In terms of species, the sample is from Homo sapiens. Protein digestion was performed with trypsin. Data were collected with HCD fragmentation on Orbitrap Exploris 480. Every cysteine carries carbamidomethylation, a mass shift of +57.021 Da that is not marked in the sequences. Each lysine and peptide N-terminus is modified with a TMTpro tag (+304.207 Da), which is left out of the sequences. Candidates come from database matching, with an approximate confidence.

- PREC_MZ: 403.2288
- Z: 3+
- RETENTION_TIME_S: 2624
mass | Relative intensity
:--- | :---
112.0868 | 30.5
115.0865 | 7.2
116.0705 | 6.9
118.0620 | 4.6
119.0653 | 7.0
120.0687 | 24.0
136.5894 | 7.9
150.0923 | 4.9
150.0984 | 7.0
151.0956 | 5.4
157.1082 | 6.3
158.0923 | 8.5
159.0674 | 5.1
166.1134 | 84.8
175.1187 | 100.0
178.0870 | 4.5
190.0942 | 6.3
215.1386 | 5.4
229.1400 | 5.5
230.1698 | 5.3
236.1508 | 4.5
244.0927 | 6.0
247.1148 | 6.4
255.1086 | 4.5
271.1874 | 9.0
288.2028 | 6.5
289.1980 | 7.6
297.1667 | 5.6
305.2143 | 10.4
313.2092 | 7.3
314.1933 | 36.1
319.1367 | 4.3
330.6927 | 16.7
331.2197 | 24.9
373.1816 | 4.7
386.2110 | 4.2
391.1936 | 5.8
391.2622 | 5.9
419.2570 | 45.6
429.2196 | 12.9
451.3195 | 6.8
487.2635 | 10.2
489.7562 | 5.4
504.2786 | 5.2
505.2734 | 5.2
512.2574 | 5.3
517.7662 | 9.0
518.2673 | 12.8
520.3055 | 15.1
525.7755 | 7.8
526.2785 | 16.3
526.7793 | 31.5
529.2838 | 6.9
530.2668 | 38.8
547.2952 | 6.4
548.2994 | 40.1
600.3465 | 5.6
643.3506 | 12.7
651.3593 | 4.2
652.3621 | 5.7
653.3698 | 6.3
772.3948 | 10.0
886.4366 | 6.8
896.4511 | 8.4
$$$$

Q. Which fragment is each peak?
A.
175.1187: y1
331.2197: y2
166.1134: y2²⁺
547.2952: y4
330.6927: y5²⁺
419.2570: b1
548.2994: b2
157.1082: y1-H2O
158.0923: y1-NH3
313.2092: y2-H2O
314.1933: y2-NH3
429.2196: y3-NH3
529.2838: y4-H2O
530.2668: y4-NH3
643.3506: y5-NH3
772.3948: y6-NH3
386.2110: y6-H2O²⁺
391.2622: a1
520.3055: a2
215.1386: LT internal
373.1816: TDR internal
112.0868: imm. R-NH3
305.2143: whole tag

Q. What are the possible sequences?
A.
#1 NELTDRR | confident, 99%

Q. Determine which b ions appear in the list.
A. b1 and b2.

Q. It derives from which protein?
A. Divergent protein kinase domain 2A (DIPK2A, Q8NDZ4), residues 42 to 48.

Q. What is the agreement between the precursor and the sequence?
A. Theory gives m/z 403.2287; the error is then +0.4 ppm.